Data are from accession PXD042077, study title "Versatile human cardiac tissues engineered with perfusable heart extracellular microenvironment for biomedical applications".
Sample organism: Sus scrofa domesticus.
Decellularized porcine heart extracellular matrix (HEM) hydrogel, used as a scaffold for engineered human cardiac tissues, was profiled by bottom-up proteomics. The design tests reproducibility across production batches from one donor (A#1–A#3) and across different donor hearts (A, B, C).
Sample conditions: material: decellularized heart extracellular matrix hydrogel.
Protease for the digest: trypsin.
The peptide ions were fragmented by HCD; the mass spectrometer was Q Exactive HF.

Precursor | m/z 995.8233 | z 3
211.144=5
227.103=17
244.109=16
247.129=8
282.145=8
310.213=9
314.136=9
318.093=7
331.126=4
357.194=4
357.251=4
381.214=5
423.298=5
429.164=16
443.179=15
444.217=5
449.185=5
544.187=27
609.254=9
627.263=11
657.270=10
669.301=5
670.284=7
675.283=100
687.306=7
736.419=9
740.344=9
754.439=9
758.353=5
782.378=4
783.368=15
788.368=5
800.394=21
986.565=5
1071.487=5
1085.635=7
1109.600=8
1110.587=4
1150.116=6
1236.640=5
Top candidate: GWISENIPIVITTEPTEDTTIPESDDL
Conf.: highly likely, 90%
Modifications: none; Chemical formula: C131H205N29O50; Precursor mass error: +3.0 ppm; Matched intensity: 76%; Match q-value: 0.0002; Order not shown by the fragments: G1-W2, S4-N6, P8-V10, I11-T20, P22-E23, S24-D25, D26-L27
Assignments: 247.129: y2; 449.185: y4; 675.283: y6; 788.368: y7; 244.109: b2; 357.194: b3; 687.306: b6; 800.394: b7; 1109.600: b10; 657.270: y6-18; 669.301: b6-18; 670.284: b6-17; 782.378: b7-18; 783.368: b7-17; 211.144: int(IP); 227.103: int(EP); 310.213: int(PIV); 314.136: int(PES); 318.093: int(SDD); 331.126: int(SEN); 423.298: int(IPIV); 429.164: int(PESD); 443.179: int(PTED); 544.187: int(PESDD)